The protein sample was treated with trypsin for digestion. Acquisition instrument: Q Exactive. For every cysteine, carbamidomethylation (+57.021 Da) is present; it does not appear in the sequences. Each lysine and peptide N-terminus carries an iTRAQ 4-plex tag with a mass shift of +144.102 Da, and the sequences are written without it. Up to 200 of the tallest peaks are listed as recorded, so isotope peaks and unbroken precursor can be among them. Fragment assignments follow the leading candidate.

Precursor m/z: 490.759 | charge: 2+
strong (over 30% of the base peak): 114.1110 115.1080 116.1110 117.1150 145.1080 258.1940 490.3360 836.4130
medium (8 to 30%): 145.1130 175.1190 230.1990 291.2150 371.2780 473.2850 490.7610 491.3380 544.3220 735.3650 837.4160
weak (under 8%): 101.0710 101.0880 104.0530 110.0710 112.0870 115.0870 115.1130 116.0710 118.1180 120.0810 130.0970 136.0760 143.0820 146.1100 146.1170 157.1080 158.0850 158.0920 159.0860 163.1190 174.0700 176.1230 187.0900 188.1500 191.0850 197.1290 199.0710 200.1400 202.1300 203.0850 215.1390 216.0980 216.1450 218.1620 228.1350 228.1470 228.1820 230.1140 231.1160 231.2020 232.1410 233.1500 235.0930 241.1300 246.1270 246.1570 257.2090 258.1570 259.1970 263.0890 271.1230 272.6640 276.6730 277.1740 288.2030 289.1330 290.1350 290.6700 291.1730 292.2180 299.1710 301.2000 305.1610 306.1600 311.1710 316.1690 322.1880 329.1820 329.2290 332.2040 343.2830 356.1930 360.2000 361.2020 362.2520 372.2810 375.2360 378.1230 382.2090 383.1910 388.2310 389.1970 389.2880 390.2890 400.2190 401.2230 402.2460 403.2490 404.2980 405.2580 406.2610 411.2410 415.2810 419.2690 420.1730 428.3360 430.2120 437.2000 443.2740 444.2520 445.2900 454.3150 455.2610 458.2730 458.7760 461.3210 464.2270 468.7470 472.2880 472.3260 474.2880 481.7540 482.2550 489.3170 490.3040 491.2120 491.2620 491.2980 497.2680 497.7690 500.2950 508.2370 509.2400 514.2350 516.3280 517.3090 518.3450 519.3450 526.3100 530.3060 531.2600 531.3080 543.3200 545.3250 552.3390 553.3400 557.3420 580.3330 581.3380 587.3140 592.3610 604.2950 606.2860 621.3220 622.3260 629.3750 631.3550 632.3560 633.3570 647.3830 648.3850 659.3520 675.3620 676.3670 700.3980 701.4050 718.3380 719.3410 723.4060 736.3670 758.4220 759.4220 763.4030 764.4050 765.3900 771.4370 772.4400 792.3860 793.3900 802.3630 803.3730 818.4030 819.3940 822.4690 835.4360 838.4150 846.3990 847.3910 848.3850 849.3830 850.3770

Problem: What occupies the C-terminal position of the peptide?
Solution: It is arginine (R).

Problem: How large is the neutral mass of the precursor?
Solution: It is 979.503 Da, since (m/z − 1.00728) × 2 gives that value.

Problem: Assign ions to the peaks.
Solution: Imm-M (104.05), Imm-R-NH3 (112.09), tag reporter (114.11), tag reporter (115.11), tag reporter (115.11), tag reporter (116.11), tag reporter (117.12), tag reporter iso1 (118.12), tag ion (145.11), tag ion iso1 (146.11), y1-H2O (157.11), y1-NH3 (158.09), y1 (175.12), y1 iso1 (176.12), a1 (218.16), b1 (246.16), y2-NH3 (289.13), y2-NH3 iso1 (290.14), internal NLA (299.17), y2 (306.16), internal LAM (316.17), a2 (332.20), b2 (360.20), b2 iso1 (361.20), y3-NH3 (420.17), internal NLAM (430.21), y3 (437.20), a3 (445.29), b3 (473.29), b3 iso1 (474.29), prec-H2O++ (481.75), prec-H2O++ iso1 (482.26), prec++ (490.76), prec++ iso1 (491.26), y4 (508.24), y4 iso1 (509.24), a4 (516.33), b4-H2O (526.31), b4 (544.32), b4 iso1 (545.33), y5-NH3 (604.30), y5 (621.32), y5 iso1 (622.33), b5 (675.36), b5 iso1 (676.37), y6-NH3 (718.34), y6-NH3 iso1 (719.34), y6 (735.37), y6 iso1 (736.37)

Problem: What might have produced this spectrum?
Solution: TNLAMMR
Assignment confidence: firm, 99%

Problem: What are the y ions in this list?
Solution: y1, y2, y3, y4, y5 and y6.

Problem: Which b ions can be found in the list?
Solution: b1, b2, b3, b4 and b5.